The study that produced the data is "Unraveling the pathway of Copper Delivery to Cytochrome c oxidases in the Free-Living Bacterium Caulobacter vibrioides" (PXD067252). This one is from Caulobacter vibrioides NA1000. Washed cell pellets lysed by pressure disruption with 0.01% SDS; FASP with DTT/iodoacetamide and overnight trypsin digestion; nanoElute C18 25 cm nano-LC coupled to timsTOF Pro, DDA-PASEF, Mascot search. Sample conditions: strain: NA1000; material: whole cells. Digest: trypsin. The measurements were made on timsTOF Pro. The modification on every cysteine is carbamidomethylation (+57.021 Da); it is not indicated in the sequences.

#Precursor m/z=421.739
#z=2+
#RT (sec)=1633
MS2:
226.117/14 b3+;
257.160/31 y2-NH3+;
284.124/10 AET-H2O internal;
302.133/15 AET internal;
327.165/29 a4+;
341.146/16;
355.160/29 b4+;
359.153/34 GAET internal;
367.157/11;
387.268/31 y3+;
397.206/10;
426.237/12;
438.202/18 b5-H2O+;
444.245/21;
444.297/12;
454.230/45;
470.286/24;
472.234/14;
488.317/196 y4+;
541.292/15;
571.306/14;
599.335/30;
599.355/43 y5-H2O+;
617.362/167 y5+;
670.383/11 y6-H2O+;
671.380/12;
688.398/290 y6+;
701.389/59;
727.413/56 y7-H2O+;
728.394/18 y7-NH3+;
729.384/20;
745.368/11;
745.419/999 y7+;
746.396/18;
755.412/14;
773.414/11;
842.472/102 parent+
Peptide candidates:
1. PGAETLVR	high, 99%
Modifications: none
Monoisotopic mass: 841.4658 Da
Share of listed intensity explained: 85%
Bonds covered: 5 of 7
Protein: Phosphoserine phosphatase (CCNA_02182, A0A0H3C974)
Cleavage: one end was not made by the enzyme